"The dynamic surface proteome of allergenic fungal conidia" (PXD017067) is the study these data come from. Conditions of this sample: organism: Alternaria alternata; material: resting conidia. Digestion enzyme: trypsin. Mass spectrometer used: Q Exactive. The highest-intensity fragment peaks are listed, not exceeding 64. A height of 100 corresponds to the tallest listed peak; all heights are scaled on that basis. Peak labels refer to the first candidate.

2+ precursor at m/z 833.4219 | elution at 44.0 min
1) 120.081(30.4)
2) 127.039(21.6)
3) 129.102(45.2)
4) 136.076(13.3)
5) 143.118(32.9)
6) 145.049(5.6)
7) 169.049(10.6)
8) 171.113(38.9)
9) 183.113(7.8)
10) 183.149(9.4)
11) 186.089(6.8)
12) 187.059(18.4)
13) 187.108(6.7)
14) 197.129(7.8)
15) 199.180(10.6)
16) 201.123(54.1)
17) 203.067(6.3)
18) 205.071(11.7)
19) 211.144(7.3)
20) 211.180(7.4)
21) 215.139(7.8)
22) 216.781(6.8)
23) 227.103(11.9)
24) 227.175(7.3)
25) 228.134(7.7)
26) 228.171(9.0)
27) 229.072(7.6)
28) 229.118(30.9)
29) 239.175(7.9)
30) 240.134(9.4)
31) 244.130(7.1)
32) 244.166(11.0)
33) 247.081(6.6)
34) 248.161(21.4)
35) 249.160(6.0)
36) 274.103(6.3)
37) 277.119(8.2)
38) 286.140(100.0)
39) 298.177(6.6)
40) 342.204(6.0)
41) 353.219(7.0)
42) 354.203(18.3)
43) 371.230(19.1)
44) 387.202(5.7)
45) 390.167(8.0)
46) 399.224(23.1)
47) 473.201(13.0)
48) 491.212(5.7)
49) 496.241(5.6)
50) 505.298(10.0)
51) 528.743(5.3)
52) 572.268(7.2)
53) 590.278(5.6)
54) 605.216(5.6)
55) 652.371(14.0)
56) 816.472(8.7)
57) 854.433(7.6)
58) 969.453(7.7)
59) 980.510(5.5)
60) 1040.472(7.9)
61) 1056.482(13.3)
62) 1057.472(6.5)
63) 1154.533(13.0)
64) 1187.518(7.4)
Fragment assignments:
248.161,y2 +KT
505.298,y5 +GTV
652.371,y6 +F
854.433,y8 +SD
969.453,y9 +D
1154.533,y11 +NA
171.113,b2 +GL
286.140,b3 +D
399.224,b4 +L
143.118,a2
371.230,a4
274.103,internal ADS
342.204,internal LDL
120.081,imm. F
Best candidate: GLDLLNADSDFGTVKT - 99%
PTMs: none
Calculated mass: 1664.8257 Da
Share of listed intensity explained: 38%
Backbone bonds with an ion: 9 of 15
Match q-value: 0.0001
Neutral mass: 1664.829 Da
Peptide ends: one end was not made by the enzyme
Residues whose order the peaks leave open: G1-L2, N6-A7, S9-D10, G12-V14, K15-T16